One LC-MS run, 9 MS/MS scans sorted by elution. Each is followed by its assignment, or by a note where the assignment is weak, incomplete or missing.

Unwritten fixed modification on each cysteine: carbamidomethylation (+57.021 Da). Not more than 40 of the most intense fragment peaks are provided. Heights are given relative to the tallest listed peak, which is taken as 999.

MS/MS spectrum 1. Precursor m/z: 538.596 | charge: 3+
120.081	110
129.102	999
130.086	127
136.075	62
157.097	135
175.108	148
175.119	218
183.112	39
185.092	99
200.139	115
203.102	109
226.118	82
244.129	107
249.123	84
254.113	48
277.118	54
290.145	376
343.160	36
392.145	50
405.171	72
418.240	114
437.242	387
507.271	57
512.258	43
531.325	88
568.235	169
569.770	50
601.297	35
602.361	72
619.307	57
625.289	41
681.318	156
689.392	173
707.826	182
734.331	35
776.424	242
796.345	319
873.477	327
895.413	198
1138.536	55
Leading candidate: AKFEDKVDLYDDR (very strong, 99%)
Intensity explained: 38%; Bond coverage: 10 of 12; Source protein: Methyl-coenzyme M reductase I subunit beta (mcrB, O27236); Organism: Methanothermobacter thermautotrophicus
Fragment assignments:
- F immonium, 120.081
- Y immonium, 136.075
- y1, 175.119
- b2-NH3, 183.112
- b2, 200.139
- y2, 290.145
- int FED, 392.145
- y3, 405.171
- y8++, 512.258
- y4, 568.235
- y9++, 569.770
- y10-H2O++, 625.289
- y5, 681.318
- y11++, 707.826
- y6, 796.345
- y7, 895.413
- y9, 1138.536
Probable co-eluting peptide: TTPSSALGSVR, charge 2, m/z 538.29; its peaks: b2 203.102, y4 418.240, y5 531.325, y6 602.361, y7 689.392, y8 776.424, y9 873.477

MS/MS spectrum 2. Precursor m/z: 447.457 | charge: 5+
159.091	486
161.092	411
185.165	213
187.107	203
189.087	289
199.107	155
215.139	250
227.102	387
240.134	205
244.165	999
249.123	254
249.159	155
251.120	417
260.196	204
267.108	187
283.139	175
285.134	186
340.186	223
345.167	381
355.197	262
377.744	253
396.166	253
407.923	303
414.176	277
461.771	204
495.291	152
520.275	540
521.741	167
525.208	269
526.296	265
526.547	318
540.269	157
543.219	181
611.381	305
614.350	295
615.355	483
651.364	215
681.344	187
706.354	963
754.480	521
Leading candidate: IEFHEVEKPELKPGQVLIK (weak, 60%)
Fragment assignments:
- a2, 215.139
- y2, 260.196
- y7++, 377.744
- y11+++, 407.923
- y11++, 611.381
- y16+++, 615.355
- y7, 754.480

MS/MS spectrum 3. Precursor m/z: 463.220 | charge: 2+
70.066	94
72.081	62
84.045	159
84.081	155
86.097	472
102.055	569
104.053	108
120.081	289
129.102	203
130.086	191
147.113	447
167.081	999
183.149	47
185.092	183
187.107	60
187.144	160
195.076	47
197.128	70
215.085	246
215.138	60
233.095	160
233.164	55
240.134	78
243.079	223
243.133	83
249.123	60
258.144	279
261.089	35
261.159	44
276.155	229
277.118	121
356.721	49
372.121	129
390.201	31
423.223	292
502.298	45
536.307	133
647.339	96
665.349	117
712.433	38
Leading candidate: EMELFEK (very strong, 99%)
Intensity explained: 69%; Bond coverage: 5 of 6; Source protein: Phosphoglycerate kinase (pgk, B5Y8I0); Organism: Coprothermobacter proteolyticus
Fragment assignments:
- E-H2O immonium, 84.045
- K-NH3 immonium, 84.081
- L/I immonium, 86.097
- a1, 102.055
- M immonium, 104.053
- F immonium, 120.081
- y1-H2O, 129.102
- y1-NH3, 130.086
- y1, 147.113
- int EL-CO, 215.138
- a2, 233.095
- int LF-CO, 233.164
- b2-H2O, 243.079
- int EL, 243.133
- int FE-CO, 249.123
- y2-H2O, 258.144
- b2, 261.089
- int LF, 261.159
- y2, 276.155
- int FE, 277.118
- b3-H2O, 372.121
- int ELF, 390.201
- y3, 423.223
- y4, 536.307
- y5-H2O, 647.339
- y5, 665.349

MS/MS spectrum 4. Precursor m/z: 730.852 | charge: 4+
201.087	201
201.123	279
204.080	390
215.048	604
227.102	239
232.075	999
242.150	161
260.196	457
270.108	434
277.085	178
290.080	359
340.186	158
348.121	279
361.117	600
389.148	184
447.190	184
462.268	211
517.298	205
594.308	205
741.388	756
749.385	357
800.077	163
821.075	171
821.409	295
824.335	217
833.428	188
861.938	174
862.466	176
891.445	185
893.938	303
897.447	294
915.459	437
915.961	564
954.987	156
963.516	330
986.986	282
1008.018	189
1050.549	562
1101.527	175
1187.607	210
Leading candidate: ACEVAEM(ox)VGKPEIAMTHSTITMGAELK (strong, 90%)
Intensity explained: 63%; Bond coverage: 12 of 26; Source protein: 5,10-methenyltetrahydromethanopterin hydrogenase (hmd, Q50758); Organism: Methanothermobacter thermautotrophicus
Fragment assignments:
- int AE, 201.087
- a2, 204.080
- int PE, 227.102
- b2, 232.075
- y2, 260.196
- int EM(ox), 277.085
- int CE, 290.080
- int PEI, 340.186
- int AEM(ox), 348.121
- b3, 361.117
- int CEV, 389.148
- int VAEM(ox), 447.190
- y5, 517.298
- y11++, 594.308
- y7, 749.385
- y23+++, 821.075
- y23+++ 13C, 821.409
- y8, 862.466
- y17++, 915.459
- y17++ 13C, 915.961
- y9, 963.516
- y19++, 1008.018
- y10, 1050.549
- y11, 1187.607

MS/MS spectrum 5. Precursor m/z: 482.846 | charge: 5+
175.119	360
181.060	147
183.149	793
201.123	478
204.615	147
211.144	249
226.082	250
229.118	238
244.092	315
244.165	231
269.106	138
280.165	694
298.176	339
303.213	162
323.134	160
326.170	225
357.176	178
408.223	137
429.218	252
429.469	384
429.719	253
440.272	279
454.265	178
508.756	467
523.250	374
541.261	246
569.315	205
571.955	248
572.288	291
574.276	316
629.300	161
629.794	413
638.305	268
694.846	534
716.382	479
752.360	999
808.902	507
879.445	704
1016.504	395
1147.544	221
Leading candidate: ENPISVGPLDLQMHYFEHKR (very strong, 99%)
Intensity explained: 88%; Bond coverage: 15 of 19; Source protein: Pyruvate flavodoxin/ferredoxin oxidoreductase domain protein (Cthe_2392, A3DI15); Organism: Acetivibrio thermocellus
Fragment assignments:
- y1, 175.119
- int PI-CO, 183.149
- int IS, 201.123
- int PI, 211.144
- b2-H2O, 226.082
- int LD, 229.118
- b2, 244.092
- int MH, 269.106
- int PIS-H2O, 280.165
- int PIS, 298.176
- y2, 303.213
- b3-H2O, 323.134
- int PLD, 326.170
- int DLQ, 357.176
- y3, 440.272
- int PISVG, 454.265
- y7++, 508.756
- b5-H2O, 523.250
- b5, 541.261
- y4, 569.315
- y13+++, 571.955
- y13+++ 13C, 572.288
- y8++, 574.276
- y9-H2O++, 629.300
- y9-NH3++, 629.794
- y9++, 638.305
- y10++, 694.846
- y5, 716.382
- y11++, 752.360
- y12++, 808.902
- y6, 879.445
- y7, 1016.504
- y8, 1147.544

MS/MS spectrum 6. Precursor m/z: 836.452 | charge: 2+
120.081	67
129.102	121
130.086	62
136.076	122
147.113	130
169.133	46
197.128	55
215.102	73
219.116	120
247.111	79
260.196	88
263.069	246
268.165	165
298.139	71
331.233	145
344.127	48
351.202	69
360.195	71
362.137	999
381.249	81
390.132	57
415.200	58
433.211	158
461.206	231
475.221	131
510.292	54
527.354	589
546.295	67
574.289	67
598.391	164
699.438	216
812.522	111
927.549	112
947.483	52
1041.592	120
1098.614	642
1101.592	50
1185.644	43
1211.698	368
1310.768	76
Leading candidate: VDM(ox)VLGNDITAPVAIK (very strong, 99%)
Intensity explained: 92%; Bond coverage: 13 of 15; Source protein: 3-isopropylmalate dehydratase large subunit (leuC, L7VPK0); Organism: Thermoclostridium stercorarium
Fragment assignments:
- y1-H2O, 129.102
- y1-NH3, 130.086
- y1, 147.113
- int PV-CO, 169.133
- int PV, 197.128
- b2, 215.102
- int M(ox)V-CO, 219.116
- int M(ox)V, 247.111
- y2, 260.196
- int DM(ox), 263.069
- int APV, 268.165
- b3-CH4SO, 298.139
- y3, 331.233
- b3-H2O, 344.127
- int M(ox)VL, 360.195
- b3, 362.137
- int PVAI, 381.249
- a4, 433.211
- b4, 461.206
- int DM(ox)VL, 475.221
- b5-CH4SO, 510.292
- y5, 527.354
- a5, 546.295
- b5, 574.289
- y6, 598.391
- y7, 699.438
- y8, 812.522
- y9, 927.549
- y10, 1041.592
- y11, 1098.614
- y12, 1211.698
- y13, 1310.768

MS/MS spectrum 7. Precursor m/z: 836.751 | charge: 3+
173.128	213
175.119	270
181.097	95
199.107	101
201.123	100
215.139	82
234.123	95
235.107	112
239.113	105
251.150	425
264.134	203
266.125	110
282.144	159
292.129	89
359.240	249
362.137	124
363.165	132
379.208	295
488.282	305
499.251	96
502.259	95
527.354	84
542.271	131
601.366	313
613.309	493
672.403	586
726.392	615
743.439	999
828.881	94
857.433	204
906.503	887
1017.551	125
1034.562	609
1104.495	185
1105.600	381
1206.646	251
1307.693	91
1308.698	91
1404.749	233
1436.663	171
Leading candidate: IHQYAIMCSPTTAQYAAIEALR (very strong, 99%)
Intensity explained: 86%; Bond coverage: 18 of 21; Source protein: Aminotransferase (Cthe_0363, A3DCC2); Organism: Acetivibrio thermocellus
Fragment assignments:
- y1, 175.119
- int PT-H2O, 181.097
- int PT, 199.107
- int YA, 235.107
- b2, 251.150
- int QY-CO, 264.134
- int HQ, 266.125
- int QY, 292.129
- y3, 359.240
- int QYA, 363.165
- b3, 379.208
- y4, 488.282
- int PTTAQ, 499.251
- b4, 542.271
- y5, 601.366
- b5, 613.309
- y6, 672.403
- b6, 726.392
- y7, 743.439
- b7, 857.433
- y8, 906.503
- y9, 1034.562
- b9, 1104.495
- y10, 1105.600
- y11, 1206.646
- y12, 1307.693
- y12 13C, 1308.698
- y13, 1404.749

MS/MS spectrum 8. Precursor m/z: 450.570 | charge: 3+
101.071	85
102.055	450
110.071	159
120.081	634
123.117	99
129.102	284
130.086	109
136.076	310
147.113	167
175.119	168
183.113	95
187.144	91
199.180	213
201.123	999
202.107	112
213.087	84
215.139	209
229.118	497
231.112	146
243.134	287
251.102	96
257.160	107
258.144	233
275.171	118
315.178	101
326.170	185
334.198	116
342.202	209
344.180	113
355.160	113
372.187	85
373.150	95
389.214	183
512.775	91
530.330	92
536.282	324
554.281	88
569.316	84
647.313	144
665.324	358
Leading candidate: DLIETIEFNQK (very strong, 99%)
Intensity explained: 73%; Bond coverage: 7 of 10; Source protein: DUF1911 domain-containing protein (Cthe_2826, A3DJ96); Organism: Acetivibrio thermocellus
Fragment assignments:
- Q immonium, 101.071
- E immonium, 102.055
- F immonium, 120.081
- y1-H2O, 129.102
- y1-NH3, 130.086
- y1, 147.113
- int TI-CO, 187.144
- a2, 201.123
- int TI, 215.139
- b2, 229.118
- int IE, 243.134
- y2-H2O, 257.160
- y2-NH3, 258.144
- y2, 275.171
- int IET-H2O, 326.170
- b3, 342.202
- int IET, 344.180
- y3-NH3, 372.187
- y3, 389.214
- y4, 536.282
- b5-H2O, 554.281
- y5-H2O, 647.313
- y5, 665.324

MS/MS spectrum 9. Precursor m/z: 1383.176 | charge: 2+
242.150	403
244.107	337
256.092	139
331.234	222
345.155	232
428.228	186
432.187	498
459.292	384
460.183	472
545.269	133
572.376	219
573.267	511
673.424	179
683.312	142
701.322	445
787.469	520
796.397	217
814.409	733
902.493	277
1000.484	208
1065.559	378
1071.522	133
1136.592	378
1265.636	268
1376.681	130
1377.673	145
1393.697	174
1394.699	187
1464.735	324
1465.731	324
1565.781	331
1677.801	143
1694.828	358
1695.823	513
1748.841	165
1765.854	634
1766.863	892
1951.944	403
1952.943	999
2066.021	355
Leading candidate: DTGWLQLWAETAQEAYDNTIQAIK (very strong, 99%)
Intensity explained: 90%; Bond coverage: 18 of 23; Source protein: Pyruvate synthase subunit PorA (Pyruvate oxidoreductasealpha chain) (POR) (Pyruvic-ferredoxin oxidoreductase subunit alpha) (COPRO5265_1197, B5Y9Q8); Organism: Coprothermobacter proteolyticus
Fragment assignments:
- int LQ, 242.150
- int GW, 244.107
- b3-H2O, 256.092
- y3, 331.234
- int TGW, 345.155
- int WLQ, 428.228
- a4, 432.187
- y4, 459.292
- b4, 460.183
- a5, 545.269
- y5, 572.376
- b5, 573.267
- y6, 673.424
- b6-H2O, 683.312
- b6, 701.322
- y7, 787.469
- b7-H2O, 796.397
- b7, 814.409
- y8, 902.493
- b8, 1000.484
- y9, 1065.559
- b9, 1071.522
- y10, 1136.592
- y11, 1265.636
- y12-NH3, 1376.681
- y12-NH3 13C, 1377.673
- y12, 1393.697
- y12 13C, 1394.699
- y13, 1464.735
- y13 13C, 1465.731
- y14, 1565.781
- y15-NH3, 1677.801
- y15, 1694.828
- y15 13C, 1695.823
- y16-NH3, 1748.841
- y16, 1765.854
- y16 13C, 1766.863
- y17, 1951.944

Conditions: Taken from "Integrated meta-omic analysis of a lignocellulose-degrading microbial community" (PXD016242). Sample conditions: organism: SEM1b microbial consortium (Ruminiclostridium thermocellum, Coprothermobacter proteolyticus, Methanothermobacter thermautotrophicus and others); material: cells from culture; medium: spruce cellulose medium; time: 18 h. Proteins were cut into peptides with trypsin. Peptides were fragmented with HCD and the spectra were recorded on Q Exactive.